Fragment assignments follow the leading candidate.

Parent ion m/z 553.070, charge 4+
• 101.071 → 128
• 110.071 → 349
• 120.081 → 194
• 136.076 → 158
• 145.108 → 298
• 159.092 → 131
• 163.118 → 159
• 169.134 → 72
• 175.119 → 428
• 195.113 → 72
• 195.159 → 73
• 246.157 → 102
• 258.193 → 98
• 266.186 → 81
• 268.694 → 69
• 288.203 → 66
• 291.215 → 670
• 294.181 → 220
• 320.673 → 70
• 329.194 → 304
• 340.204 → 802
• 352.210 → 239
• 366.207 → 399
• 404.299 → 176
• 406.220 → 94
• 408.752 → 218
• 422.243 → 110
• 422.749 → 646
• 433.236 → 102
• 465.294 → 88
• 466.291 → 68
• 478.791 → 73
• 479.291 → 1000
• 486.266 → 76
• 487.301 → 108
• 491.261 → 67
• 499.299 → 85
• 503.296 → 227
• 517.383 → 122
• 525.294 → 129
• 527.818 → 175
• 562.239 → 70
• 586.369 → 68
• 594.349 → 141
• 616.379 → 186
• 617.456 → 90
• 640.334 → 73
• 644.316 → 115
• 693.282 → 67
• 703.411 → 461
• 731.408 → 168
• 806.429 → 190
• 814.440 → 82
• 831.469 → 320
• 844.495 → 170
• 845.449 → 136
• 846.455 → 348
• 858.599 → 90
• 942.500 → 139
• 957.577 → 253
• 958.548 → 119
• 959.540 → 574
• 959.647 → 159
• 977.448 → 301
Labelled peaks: 175.119 y1, 288.203 y2, 503.296 y4, 616.379 y5, 703.411 y6, 352.210 y6^2, 831.469 y7, 466.291 b3, 594.349 b4, 731.408 b5, 366.207 b5^2, 844.495 b6, 422.749 b6^2, 957.577 b7, 479.291 b7^2, 527.818 b8^2, 486.266 y4-17, 814.440 y7-17, 942.500 y8-17, 195.113 int. PP, 294.181 int. PPV, 422.243 int. PPVQ, 101.071 Imm-Q, 110.071 Imm-H, 145.108 whole tag
Candidate: (itraq4)-AIHQHLLPPVQQSLNTLR 0.99
PTMs: an iTRAQ 4-plex tag on the N-terminus
Elemental formula: C96[13C]3H165N30[15N]O26
Explained intensity: 49%
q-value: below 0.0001

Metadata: Sample origin: Mus musculus. The digest was prepared with trypsin. What were the spectra measured on? Q Exactive.